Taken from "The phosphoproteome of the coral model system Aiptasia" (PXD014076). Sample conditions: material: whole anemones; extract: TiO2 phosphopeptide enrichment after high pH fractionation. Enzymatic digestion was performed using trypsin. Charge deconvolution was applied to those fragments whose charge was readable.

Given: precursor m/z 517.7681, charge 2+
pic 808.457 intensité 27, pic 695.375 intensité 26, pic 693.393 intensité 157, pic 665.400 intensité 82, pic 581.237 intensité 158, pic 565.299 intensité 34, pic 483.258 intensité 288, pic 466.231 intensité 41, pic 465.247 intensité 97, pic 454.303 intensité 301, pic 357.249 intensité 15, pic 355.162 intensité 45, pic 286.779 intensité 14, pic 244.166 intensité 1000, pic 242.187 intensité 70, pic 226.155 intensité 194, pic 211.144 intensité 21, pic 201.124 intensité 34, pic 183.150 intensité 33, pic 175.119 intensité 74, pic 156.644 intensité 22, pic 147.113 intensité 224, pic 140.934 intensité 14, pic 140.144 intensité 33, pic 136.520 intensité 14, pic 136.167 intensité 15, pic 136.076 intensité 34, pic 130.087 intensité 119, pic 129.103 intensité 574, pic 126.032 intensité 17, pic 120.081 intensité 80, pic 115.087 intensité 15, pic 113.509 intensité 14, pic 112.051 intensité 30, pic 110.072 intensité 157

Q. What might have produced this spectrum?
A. {"KLS(ph)GDPLPK": "secure"}

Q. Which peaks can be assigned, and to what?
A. y1-H2O = 129.103; y1-NH3 = 130.087; y1 = 147.113; internal PL-CO = 183.150; internal PL = 211.144; y2-H2O = 226.155; b2 = 242.187; y2 = 244.166; y3 = 357.249; y4 = 454.303; b5-H3PO4 = 483.258; b5 = 581.237; b7-H3PO4 = 693.393; y7-H3PO4 = 695.375; y8-H3PO4 = 808.457

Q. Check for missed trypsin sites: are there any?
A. The sequence shows 1: after K1.

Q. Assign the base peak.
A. m/z 244.166 represents y2, namely the last 2 residues (PK), charge 1+.

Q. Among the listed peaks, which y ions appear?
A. y1, y2, y3 and y4.

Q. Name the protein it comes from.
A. LRP2-binding protein (A0A913WXH7), residues 17 to 25.